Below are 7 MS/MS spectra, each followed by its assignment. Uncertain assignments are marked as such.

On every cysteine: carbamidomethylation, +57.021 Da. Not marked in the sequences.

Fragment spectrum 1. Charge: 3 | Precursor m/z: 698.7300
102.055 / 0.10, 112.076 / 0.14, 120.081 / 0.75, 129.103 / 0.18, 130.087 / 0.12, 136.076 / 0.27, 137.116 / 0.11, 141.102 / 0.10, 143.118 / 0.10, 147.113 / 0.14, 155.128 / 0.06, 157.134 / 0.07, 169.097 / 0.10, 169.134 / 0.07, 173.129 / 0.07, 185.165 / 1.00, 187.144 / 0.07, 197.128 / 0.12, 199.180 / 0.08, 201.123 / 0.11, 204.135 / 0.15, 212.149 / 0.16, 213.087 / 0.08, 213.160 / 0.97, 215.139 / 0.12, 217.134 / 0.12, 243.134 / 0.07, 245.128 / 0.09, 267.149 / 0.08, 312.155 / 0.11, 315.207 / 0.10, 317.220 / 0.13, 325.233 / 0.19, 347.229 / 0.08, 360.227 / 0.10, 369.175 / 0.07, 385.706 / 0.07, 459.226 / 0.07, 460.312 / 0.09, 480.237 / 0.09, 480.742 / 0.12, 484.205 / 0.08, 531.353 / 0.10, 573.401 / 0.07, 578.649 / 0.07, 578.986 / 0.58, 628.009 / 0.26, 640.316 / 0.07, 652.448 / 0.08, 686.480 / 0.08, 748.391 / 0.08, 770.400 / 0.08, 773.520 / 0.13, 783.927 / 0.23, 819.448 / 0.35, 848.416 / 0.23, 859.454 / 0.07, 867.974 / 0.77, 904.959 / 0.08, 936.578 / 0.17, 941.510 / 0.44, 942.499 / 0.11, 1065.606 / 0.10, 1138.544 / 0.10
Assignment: (ac)-LGFPASLQRDLTRHISLK, about even, 60%; or something unlisted, about even, 40%
Observed mass: 2093.168 Da
Peak annotations: imm F = 120.081, y1-H2O = 129.103, y1-NH3 = 130.087, y1 = 147.113, y3 = 347.229, y4 = 460.312, y9-NH3 = 1065.606

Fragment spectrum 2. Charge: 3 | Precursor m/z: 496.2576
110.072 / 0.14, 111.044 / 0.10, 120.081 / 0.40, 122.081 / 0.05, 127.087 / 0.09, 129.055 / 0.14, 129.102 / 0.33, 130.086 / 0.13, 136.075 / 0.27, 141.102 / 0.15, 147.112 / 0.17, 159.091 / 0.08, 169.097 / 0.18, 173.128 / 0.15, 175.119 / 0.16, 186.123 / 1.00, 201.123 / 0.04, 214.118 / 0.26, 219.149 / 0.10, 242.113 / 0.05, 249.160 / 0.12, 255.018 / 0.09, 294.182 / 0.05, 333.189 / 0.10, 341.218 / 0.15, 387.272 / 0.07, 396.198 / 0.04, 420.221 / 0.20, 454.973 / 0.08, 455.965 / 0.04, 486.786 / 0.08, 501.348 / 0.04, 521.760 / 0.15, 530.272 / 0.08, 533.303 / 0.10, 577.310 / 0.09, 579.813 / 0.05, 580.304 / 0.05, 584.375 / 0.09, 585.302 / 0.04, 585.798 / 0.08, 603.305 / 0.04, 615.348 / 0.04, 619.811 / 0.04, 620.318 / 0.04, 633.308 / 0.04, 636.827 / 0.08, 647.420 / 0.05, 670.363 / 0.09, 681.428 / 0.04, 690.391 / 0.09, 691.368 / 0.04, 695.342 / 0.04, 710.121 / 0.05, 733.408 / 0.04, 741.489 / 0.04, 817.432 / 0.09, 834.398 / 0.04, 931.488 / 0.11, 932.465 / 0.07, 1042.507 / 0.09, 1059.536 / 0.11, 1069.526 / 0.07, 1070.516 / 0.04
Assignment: NVNVQNFHISWK as its M+1 isotope, highly likely, 90%
Source protein: Alpha-actinin-4 (ACTN4, O43707); Observed mass: 1485.751 Da (M+1 peak)
Peak annotations: imm H = 110.072, imm F = 120.081, y1-H2O = 129.102, y1-NH3 = 130.086, y1 = 147.112, imm W = 159.091, internal-IS-CO = 173.128, a2 = 186.123, internal-IS = 201.123, b2 = 214.118, y2 = 333.189, y3 = 420.221, y8-NH3++ = 521.760, y8++ = 530.272, y4 = 533.303, y9++ = 579.813, y10++ = 636.827, y5 = 670.363, y6 = 817.432, y7 = 931.488, y8-NH3 = 1042.507, y8 = 1059.536

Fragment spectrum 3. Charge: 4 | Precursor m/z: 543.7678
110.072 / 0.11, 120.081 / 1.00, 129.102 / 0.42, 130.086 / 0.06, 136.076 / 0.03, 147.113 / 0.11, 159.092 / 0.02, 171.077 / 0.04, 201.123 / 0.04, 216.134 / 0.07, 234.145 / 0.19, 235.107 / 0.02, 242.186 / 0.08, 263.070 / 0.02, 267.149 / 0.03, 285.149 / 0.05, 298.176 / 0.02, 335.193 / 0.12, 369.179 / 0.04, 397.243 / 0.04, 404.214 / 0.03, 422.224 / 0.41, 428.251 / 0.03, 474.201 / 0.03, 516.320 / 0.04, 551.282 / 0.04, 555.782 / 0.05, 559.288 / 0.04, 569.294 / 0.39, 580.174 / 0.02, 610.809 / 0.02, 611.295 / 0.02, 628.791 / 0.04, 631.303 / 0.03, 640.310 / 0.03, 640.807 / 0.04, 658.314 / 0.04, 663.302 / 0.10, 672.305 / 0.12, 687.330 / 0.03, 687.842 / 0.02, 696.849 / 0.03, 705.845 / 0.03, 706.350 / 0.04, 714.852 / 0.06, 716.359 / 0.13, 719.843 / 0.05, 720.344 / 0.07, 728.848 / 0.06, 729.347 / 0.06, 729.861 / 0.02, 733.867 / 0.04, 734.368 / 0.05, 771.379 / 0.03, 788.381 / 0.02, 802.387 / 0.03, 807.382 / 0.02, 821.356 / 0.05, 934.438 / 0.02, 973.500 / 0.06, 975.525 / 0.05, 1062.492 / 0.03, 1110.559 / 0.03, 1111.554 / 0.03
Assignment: LKGEMM(ox)DLQHGSLFFSTSK, almost certain, 98%
Source protein: L-lactate dehydrogenase C chain (LDHC, P07864); Observed mass: 2171.042 Da
Peak annotations: imm H = 110.072, imm F = 120.081, y1-H2O = 129.102, y1-NH3 = 130.086, y1 = 147.113, internal-SL = 201.123, y2-H2O = 216.134, y2 = 234.145, internal-FS = 235.107, b2 = 242.186, internal-M(ox)D = 263.070, y5++ = 285.149, y3 = 335.193, y4-H2O = 404.214, y4 = 422.224, b4 = 428.251, y5-H2O = 551.282, y10++ = 555.782, b5 = 559.288, y5 = 569.294, y11-H2O++ = 610.809, y11-NH3++ = 611.295, b11++ = 628.791, b12-H2O++ = 663.302, b12++ = 672.305, y6 = 716.359, b13-H2O++ = 719.843, b13-H2O++ isotope = 720.344, b13++ = 728.848, b13++ isotope = 729.347, y13++ = 733.867, y13++ isotope = 734.368, b14++ = 802.387, y14++ = 807.382, b7 = 821.356, b8 = 934.438, y9 = 973.500, b9 = 1062.492, y10 = 1110.559, y10 isotope = 1111.554

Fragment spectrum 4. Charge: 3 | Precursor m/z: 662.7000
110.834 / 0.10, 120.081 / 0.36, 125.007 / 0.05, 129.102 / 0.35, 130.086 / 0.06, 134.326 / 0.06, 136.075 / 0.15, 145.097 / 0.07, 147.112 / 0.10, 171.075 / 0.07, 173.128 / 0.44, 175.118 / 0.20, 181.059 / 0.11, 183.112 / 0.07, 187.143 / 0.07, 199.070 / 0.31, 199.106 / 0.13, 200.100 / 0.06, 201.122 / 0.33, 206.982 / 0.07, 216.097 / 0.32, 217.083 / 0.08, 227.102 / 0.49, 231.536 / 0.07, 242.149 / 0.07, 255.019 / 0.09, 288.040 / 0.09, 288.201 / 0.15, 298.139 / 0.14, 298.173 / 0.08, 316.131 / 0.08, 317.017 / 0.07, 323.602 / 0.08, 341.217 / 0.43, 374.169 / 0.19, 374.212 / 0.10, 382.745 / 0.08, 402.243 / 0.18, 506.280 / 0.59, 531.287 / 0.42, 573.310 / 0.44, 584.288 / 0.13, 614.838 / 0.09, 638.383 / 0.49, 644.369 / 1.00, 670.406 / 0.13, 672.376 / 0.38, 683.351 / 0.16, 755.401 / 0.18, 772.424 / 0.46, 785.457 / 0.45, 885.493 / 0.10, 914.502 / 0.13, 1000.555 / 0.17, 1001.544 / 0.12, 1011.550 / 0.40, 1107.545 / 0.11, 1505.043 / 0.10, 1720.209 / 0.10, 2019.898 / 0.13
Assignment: LDKLTVTSQNLQLENLR as its M+1 isotope, less likely, 35%; or LDKLTVTSQ(deam)NLQLENLR, less likely, 30%; or LDKLTVTSQN(deam)LQLENLR, less likely, 20%
Source protein: HLA class II histocompatibility antigen gamma chain (CD74, P04233); Observed mass: 1985.078 Da (M+1 peak)
Peak annotations for the first candidate: y1 = 175.118, a2 = 201.122, y2 = 288.201, y3 = 402.243, y4 = 531.287, y5 = 644.369, b6 = 670.406, y6-NH3 = 755.401, y6 = 772.424

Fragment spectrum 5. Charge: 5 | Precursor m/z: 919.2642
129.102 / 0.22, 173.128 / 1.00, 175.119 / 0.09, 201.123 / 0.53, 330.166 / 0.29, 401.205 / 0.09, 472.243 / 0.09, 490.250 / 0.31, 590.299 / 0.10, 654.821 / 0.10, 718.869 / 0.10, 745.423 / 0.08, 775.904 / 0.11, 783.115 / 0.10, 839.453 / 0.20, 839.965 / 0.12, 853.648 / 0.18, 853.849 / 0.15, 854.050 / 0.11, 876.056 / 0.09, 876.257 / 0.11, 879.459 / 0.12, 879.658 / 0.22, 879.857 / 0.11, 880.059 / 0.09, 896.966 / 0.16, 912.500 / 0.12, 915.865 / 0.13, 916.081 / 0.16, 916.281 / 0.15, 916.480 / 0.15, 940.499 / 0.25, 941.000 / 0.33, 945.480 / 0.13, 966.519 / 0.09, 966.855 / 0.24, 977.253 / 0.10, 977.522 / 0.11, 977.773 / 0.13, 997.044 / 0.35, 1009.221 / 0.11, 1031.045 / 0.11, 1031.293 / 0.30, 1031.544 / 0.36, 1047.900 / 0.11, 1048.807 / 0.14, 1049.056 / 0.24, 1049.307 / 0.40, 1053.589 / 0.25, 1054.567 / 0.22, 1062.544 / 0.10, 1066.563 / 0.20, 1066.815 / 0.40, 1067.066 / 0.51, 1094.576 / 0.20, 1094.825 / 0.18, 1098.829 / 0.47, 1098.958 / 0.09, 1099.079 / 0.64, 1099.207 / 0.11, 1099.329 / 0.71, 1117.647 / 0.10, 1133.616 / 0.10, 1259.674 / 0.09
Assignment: SLEAASEKYSEKEDKYEEEIKLLSDKLKEAETRAEFAER, highly likely, 90%
Source protein: Tropomyosin alpha-4 chain (TPM4, P67936); Observed mass: 4591.285 Da
Peak annotations: a2 = 173.128, y1 = 175.119, b2 = 201.123, b3 = 330.166, b4 = 401.205, b5 = 472.243, y8++ = 490.250, y10++ = 590.299, y11++ = 654.821, y12++ = 718.869, y19+++ = 745.423, y20+++ = 783.115, y14++ = 839.453, y15++ = 896.966, precursor-NH3^5 = 915.865, y16++ = 940.499, y16++ isotope = 941.000, y24+++ = 966.519, y24+++ isotope = 966.855, y17++ = 997.044, y25+++ = 1009.221, y18++ = 1053.589

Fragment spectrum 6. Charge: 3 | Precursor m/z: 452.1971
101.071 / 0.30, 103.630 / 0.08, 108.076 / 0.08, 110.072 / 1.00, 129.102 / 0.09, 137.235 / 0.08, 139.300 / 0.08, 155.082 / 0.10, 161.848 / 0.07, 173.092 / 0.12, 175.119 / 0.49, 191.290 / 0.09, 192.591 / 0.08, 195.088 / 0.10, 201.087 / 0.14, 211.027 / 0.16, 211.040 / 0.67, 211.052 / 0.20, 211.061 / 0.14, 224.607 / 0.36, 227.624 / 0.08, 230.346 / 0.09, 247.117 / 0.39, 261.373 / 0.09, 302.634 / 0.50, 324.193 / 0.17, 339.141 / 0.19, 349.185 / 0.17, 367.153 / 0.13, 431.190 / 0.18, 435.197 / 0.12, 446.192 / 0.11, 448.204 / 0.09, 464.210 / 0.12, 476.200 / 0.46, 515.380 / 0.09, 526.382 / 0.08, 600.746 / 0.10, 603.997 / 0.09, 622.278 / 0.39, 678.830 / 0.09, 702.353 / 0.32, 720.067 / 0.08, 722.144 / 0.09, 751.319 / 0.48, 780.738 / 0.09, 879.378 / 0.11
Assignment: HGSGHQQ(deam)SADSSR, almost certain, 99%
Source protein: Filaggrin (FLG, P20930); Observed mass: 1353.569 Da
Peak annotations: imm Q = 101.071, imm H = 110.072, y1 = 175.119, b2 = 195.088, b6++ = 302.634, b4 = 339.141, y3 = 349.185, b7++ = 367.153, y8-H2O++ = 431.190, b9++ = 446.192, a5 = 448.204, y4 = 464.210, b5 = 476.200, y12-NH3++ = 600.746, y6 = 622.278, y7 = 751.319, y8 = 879.378

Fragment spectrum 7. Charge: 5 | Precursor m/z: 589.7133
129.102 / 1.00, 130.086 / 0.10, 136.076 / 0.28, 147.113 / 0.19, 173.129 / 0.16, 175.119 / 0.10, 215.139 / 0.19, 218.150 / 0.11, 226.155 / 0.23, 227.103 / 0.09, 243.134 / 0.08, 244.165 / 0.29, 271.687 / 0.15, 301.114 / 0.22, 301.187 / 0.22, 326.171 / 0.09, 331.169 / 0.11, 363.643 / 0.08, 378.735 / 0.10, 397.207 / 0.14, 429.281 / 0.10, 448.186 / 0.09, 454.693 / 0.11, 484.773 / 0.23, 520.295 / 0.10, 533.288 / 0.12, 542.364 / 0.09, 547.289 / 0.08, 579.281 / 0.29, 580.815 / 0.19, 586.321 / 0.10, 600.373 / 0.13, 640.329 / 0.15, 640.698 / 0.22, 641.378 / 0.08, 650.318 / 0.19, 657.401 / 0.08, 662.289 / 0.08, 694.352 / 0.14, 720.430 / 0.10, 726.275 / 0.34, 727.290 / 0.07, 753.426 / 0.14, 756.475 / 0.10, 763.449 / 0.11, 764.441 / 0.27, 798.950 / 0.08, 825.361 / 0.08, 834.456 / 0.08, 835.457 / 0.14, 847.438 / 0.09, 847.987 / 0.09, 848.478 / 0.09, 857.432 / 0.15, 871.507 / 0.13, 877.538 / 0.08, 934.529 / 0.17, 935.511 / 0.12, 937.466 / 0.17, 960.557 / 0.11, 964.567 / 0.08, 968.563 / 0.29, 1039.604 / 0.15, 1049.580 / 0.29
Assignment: M(ox)KGDYDVTVPKVEGEIKAPDVDIKGPK, highly likely, 90%
Source protein: Neuroblast differentiation-associated protein AHNAK (AHNAK, Q09666); Observed mass: 2943.530 Da
Peak annotations: y1-H2O = 129.102, y1-NH3 = 130.086, imm Y = 136.076, y1 = 147.113, y2-H2O = 226.155, y2 = 244.165, y5++ = 271.687, y3 = 301.187, b6++ = 363.643, y7++ = 378.735, y4 = 429.281, b4 = 448.186, b8-H2O++ = 454.693, y9++ = 484.773, y10++ = 520.295, y5 = 542.364, internal-PKVEGE = 640.329, y18+++ = 640.698, b6 = 726.275

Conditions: Source organism: Homo sapiens. Digestion enzyme: trypsin. Fragmented using HCD.